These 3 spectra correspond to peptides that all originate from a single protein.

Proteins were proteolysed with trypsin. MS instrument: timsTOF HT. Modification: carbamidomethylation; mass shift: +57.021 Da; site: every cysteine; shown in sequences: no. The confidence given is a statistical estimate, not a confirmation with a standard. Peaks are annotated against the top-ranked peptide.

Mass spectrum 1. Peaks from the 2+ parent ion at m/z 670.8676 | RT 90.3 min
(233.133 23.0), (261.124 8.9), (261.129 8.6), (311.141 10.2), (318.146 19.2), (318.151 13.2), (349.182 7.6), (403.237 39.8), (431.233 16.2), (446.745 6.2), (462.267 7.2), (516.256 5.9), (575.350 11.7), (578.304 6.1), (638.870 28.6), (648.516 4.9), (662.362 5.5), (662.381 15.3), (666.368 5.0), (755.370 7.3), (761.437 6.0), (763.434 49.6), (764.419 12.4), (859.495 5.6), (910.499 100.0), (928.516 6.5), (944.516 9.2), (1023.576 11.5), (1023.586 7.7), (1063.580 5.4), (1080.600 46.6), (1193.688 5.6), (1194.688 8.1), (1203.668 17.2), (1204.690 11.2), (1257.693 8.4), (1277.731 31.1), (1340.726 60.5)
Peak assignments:
  349.182 y(3)
  462.267 y(4)
  575.350 y(5)
  662.381 y(6)
  763.434 y(7)
  910.499 y(8)
  1023.586 y(9)
  1080.600 y(10)
  1193.688 y(11)
  261.129 b(2)
  318.146 b(3)
  431.233 b(4)
  578.304 b(5)
  446.745 y(8)-18(2+)
  1063.580 y(10)-17
  233.133 a(2)
  403.237 a(4)
  638.870 precursor-64(2+)
  662.362 precursor-17(2+)
  1340.726 precursor
  1194.688 y(11) 13C
Possible peptides:
1. M[+15.9949]LGIFTSLLSSR 0.99

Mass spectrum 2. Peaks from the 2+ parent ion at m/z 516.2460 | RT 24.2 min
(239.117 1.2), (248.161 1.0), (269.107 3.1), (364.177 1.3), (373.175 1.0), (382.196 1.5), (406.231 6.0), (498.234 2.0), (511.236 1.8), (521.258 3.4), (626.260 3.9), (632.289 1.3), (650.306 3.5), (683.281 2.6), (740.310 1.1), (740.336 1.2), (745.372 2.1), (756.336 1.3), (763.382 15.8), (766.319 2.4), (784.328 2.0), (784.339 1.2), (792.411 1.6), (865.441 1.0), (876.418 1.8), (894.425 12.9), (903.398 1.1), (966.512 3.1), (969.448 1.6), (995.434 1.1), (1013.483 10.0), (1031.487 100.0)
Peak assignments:
  248.161 y(2)
  406.231 y(4)
  521.258 y(5)
  650.306 y(6)
  763.382 y(7)
  894.425 y(8)
  269.107 b(2)
  382.196 b(3)
  511.236 b(4)
  626.260 b(5)
  683.281 b(6)
  784.328 b(7)
  632.289 y(6)-18
  745.372 y(7)-18
  876.418 y(8)-18
  364.177 b(3)-18
  766.319 b(7)-18
  756.336 a(7)
  1031.487 precursor
Possible peptides:
1. HMLEDGTTK 0.99

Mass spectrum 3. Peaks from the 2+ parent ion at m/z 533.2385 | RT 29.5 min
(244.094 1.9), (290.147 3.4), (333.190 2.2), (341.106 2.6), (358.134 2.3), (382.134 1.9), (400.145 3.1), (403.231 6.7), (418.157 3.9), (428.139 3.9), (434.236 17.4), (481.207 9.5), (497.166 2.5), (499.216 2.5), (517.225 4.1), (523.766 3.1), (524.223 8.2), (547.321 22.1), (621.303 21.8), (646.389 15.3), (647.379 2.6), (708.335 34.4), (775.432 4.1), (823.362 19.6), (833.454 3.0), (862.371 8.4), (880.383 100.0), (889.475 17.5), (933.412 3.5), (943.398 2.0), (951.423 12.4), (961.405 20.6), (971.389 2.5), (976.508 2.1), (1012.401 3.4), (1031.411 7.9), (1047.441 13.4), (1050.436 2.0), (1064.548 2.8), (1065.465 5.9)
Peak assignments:
  290.147 y(2)
  403.231 y(3)
  621.303 y(5)
  708.335 y(6)
  823.362 y(7)
  880.383 y(8)
  951.423 y(9)
  358.134 b(4)
  862.371 y(8)-18
  933.412 y(9)-18
  341.106 b(4)-17
  428.139 b(5)-17
  1065.465 precursor
  244.094 internal AGD
Possible peptides:
1. NAGDSSMIDR 0.99

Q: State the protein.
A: Uncharacterized protein (A0A6M4B796, Pseudomonas phage).

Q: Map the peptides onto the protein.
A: MLGIFTSLLSSR (1-12), HMLEDGTTK (45-53), NAGDSSMIDR (140-149).

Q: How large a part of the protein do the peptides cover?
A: 31/179 residues (17%).